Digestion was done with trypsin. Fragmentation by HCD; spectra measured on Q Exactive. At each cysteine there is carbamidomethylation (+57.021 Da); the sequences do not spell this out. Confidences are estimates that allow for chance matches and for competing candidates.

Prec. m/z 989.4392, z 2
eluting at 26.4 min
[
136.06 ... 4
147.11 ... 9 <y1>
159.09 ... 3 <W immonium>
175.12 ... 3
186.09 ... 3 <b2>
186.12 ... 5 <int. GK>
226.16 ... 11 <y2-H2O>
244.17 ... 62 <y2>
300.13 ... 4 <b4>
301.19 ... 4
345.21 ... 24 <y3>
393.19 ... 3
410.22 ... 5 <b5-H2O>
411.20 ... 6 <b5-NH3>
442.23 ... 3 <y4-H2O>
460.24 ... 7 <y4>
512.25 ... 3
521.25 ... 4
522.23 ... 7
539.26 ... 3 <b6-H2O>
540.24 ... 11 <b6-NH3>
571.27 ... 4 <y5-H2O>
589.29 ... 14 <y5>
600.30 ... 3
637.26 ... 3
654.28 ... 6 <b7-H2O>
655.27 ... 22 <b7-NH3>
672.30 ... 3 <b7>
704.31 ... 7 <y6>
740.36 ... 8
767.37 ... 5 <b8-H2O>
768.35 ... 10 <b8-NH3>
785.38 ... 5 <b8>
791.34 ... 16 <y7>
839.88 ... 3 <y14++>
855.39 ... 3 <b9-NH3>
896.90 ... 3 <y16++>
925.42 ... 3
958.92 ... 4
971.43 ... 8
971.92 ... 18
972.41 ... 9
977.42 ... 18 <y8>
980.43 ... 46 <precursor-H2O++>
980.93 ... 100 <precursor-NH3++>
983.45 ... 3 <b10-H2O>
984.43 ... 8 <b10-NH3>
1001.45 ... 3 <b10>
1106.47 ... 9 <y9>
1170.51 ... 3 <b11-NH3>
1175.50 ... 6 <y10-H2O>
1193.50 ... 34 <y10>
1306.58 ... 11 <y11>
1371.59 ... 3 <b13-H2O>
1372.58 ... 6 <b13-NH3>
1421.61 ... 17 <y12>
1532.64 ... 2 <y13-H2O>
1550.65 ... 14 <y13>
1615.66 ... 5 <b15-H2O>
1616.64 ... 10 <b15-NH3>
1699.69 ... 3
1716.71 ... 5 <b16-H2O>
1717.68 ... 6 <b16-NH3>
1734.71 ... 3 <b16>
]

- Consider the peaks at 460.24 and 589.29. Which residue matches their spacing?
  That is a gap of 129.05, so it matches glutamate (E) (residue mass 129.04).

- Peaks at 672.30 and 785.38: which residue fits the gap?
  The distance between the peaks is 113.08, which fits the residue mass of leucine or isoleucine (L/I), 113.08.

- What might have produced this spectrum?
  QGGGKEDISEWSDEDTPK
Chance of being right: 99%

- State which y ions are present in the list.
  y1, y2, y3, y4, y5, y6, y7, y8, y9, y10, y11, y12, y13, y14 and y16.

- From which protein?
  Protein kinase C and casein kinase substrate in neurons 3 (PACSIN3, A0A8V0ZQ97, Gallus gallus), residues 345 to 362.